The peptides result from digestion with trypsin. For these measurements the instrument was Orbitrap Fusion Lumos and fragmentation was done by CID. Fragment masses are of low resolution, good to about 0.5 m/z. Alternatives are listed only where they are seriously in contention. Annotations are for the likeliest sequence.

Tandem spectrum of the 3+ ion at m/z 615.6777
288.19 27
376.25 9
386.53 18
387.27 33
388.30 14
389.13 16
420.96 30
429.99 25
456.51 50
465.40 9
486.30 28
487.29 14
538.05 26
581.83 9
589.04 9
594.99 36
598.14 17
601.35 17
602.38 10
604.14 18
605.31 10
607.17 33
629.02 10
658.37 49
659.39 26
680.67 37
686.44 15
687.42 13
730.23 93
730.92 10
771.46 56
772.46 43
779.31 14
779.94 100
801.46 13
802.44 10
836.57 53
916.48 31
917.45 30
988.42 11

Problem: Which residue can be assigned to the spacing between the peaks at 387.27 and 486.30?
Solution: A difference of 99.03 is observed; it matches valine (V), residue mass 99.07.

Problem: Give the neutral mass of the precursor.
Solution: (m/z − 1.00728) × 3 = 1844.011 Da.

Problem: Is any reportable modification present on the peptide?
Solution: Yes, it has a TMT 6/10/11-plex tag on the N-terminus.

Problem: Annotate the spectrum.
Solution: 288.19 is y2 | 387.27 is y3 | 456.51 is b7-H2O++ | 465.40 is b7++ | 486.30 is y4 | 538.05 is y10++ | 658.37 is b4 | 659.39 is b4 iso1 | 680.67 is b11++ | 686.44 is y6 | 730.23 is b12++ | 771.46 is b5 | 779.31 is b13++ | 801.46 is y7 | 916.48 is y8

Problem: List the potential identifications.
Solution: [+229.1629]-DSLLISADDAEVVLR
Probability correct: 99%

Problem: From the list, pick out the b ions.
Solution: b4, b5, b7, b11, b12 and b13.

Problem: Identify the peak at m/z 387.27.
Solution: You are looking at y3 at m/z 387.27, which corresponds to the last 3 residues (VLR), charge 1+.

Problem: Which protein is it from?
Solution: Midasin (MDN1, Q9NU22), residues 2131 to 2145.